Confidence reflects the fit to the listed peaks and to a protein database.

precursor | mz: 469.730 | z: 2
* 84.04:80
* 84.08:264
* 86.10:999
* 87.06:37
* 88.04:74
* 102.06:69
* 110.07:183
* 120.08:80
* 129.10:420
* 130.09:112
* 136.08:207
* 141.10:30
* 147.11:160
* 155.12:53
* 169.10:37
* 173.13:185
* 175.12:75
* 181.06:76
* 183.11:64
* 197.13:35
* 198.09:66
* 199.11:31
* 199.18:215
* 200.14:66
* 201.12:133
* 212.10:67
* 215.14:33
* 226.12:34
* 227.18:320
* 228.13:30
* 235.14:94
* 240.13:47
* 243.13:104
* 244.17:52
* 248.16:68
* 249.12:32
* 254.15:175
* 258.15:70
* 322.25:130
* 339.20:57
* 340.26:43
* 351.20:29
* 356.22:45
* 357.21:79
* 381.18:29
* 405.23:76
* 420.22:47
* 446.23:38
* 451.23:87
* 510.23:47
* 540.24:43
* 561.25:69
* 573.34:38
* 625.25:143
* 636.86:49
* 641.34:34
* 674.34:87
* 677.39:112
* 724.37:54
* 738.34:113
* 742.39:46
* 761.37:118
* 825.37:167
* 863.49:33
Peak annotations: 147.11 y1 +K; 381.18 y3 +M(ox)S; 510.23 y4 +E; 625.25 y5 +D; 738.34 y6 +I; 825.37 y7 +S; 201.12 b2 +LS; 129.10 y1-H2O; 130.09 y1-NH3; 446.23 y4-CH4SO; 561.25 y5-CH4SO; 674.34 y6-CH4SO; 761.37 y7-CH4SO; 183.11 b2-H2O; 173.13 a2; 84.04 E-H2O immonium; 84.08 K-NH3 immonium; 86.10 L/I immonium; 88.04 D immonium; 102.06 E immonium
First choice: LSIDEM(ox)SK (0.99)
Chemical formula: C38H67N9O16S | Calculated mass: 937.4426 Da | Measured neutral mass: 937.445 Da

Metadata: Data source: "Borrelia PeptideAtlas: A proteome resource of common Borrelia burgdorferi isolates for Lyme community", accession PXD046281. The biological material was derived from Borreliella burgdorferi. Sample details: run type: fraction series; strain: B31-5A4; extract: total proteome, high pH reversed-phase fractionation; fraction: fraction 10.